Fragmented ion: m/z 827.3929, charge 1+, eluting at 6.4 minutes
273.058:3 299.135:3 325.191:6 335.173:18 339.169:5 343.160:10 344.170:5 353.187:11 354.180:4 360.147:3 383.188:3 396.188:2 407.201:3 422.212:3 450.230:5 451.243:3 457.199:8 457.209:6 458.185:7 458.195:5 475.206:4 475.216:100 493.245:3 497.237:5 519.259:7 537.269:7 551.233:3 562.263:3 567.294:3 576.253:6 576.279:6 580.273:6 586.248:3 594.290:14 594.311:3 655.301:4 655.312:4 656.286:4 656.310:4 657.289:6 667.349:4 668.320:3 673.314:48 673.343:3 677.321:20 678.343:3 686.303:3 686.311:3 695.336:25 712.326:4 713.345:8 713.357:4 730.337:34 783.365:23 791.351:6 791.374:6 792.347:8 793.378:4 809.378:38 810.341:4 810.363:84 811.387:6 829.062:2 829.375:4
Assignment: PGPTPSGTN 99%
Intensity explained: 71%
Cleavages seen: 8 of 8
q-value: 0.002
Protein's organism: Mus musculus
Measured neutral mass: 826.386 Da
Order not fixed by the main ion series: none
Peak identities: y5 at 475.216 | y6 +T at 576.253 | y7 +P at 673.314 | y8 +G at 730.337 | b4 at 353.187 | b5 +P at 450.230 | b6 +S at 537.269 | b7 +G at 594.290 | b8 +T at 695.336 | y4-18 at 360.147 | y5-18 at 457.199 | y5-17 at 458.185 | y7-18 at 655.301 | y7-17 at 656.286 | y8-18 at 712.326 | b4-18 at 335.173 | b6-18 at 519.259 | b7-18 at 576.279 | b8-18 at 677.321 | prec-18 at 809.378 | prec-17 at 810.363 | int(TPSG) at 343.160

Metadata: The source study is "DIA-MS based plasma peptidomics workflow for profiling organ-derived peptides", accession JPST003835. Origin (species): Mus musculus. Sample preparation did not include digestion with a protease. The experiment used timsTOF HT as its mass spectrometer.